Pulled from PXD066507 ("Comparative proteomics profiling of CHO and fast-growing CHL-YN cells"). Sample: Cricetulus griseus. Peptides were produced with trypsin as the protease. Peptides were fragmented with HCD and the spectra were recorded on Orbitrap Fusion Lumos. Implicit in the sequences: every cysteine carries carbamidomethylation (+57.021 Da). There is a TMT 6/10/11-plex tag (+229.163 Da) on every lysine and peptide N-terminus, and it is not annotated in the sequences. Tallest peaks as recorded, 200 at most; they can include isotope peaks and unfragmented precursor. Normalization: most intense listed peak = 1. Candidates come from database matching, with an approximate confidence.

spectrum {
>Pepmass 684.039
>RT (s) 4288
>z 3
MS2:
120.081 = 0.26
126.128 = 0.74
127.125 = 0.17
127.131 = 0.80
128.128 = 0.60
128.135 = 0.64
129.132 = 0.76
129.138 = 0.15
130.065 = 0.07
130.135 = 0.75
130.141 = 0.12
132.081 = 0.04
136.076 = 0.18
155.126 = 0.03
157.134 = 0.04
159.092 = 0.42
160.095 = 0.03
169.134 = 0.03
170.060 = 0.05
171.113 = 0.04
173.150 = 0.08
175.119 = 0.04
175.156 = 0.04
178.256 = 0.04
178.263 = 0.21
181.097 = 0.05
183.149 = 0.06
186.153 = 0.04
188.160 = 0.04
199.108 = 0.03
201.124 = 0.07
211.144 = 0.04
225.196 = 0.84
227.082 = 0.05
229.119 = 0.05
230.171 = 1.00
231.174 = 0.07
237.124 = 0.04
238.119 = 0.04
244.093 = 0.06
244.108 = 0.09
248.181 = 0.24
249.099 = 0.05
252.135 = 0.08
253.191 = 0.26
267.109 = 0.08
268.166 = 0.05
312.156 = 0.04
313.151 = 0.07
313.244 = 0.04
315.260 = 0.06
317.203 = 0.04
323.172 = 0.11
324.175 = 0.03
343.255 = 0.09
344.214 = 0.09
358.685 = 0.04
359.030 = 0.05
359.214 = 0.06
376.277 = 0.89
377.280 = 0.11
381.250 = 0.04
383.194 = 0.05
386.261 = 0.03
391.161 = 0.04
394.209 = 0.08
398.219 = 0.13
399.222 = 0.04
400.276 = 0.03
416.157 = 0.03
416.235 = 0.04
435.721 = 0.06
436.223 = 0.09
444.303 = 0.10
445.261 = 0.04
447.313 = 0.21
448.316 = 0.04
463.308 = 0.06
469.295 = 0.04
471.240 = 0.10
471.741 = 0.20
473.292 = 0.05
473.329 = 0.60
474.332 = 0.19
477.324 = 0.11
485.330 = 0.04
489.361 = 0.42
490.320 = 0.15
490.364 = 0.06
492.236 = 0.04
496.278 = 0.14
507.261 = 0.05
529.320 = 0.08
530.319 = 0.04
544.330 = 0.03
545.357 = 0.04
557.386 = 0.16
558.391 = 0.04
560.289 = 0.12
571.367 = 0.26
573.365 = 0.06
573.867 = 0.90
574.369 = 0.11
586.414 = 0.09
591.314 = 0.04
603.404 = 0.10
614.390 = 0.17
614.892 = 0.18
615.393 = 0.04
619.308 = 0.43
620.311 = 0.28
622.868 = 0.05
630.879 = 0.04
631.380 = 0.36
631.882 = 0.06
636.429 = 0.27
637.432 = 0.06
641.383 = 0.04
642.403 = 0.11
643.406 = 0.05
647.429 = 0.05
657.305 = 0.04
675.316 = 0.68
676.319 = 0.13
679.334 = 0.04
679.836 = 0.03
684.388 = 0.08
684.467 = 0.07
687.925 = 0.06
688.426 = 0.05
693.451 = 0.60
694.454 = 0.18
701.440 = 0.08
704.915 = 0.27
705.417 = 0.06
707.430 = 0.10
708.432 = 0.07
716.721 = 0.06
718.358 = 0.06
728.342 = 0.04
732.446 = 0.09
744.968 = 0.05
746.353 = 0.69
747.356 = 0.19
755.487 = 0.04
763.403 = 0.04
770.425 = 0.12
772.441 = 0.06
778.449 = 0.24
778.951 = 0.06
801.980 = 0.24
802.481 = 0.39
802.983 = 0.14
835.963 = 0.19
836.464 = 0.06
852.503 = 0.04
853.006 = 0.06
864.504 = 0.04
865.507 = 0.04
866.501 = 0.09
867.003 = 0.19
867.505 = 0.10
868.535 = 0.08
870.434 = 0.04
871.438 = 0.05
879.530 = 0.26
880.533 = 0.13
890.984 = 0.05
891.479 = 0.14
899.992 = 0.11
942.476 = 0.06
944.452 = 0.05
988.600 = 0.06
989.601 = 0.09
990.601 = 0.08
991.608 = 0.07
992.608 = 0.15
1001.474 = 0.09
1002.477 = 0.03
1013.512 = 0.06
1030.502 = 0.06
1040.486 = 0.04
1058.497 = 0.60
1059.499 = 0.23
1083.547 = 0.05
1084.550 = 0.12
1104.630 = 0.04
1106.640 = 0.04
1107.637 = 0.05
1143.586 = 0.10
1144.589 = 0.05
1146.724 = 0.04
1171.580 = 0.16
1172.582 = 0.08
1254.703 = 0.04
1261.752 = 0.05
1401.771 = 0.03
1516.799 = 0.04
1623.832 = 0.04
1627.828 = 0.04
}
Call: SQDDAPTGGIWGFIK
Assignment confidence: very high, 99%
Calculated monoisotopic mass: 2049.0937 Da
Share of listed intensity explained: 47%
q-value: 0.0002
Residues the ladder does not order: P6-T7
Peaks accounted for:
y(1) +K	376.277
y(2) +I	489.361
y(3) +F	636.429
y(4) +G	693.451
y(5) +W	879.530
y(6) +I	992.608
b(1) +S	317.203
b(2) +Q	445.261
b(3) +D	560.289
b(4) +D	675.316
b(5) +A	746.353
b(7) +PT	944.452
b(8) +G	1001.474
b(9) +G	1058.497
b(10) +I	1171.580
b(4)-H2O	657.305
b(5)-H2O	728.342
b(9)-H2O	1040.486
a(5)	718.358
a(9)	1030.502
a(10)	1143.586
int PTGG	313.151
Imm-F	120.081
Imm-W	159.092
tag ion	230.171
tag reporter	126.128
tag reporter	127.125
tag reporter	127.131
tag reporter	128.128
tag reporter	128.135
tag reporter	129.132
tag reporter	129.138
tag reporter	130.135
tag reporter	130.141
Imm-W 13C	160.095
tag ion 13C	231.174
y(1) 13C	377.280
y(2) 13C	490.364
y(3) 13C	637.432
b(4) 13C	676.319
y(4) 13C	694.454
b(5) 13C	747.356
y(5) 13C	880.533
b(8) 13C	1002.477
b(9) 13C	1059.499
a(10) 13C	1144.589
b(10) 13C	1172.582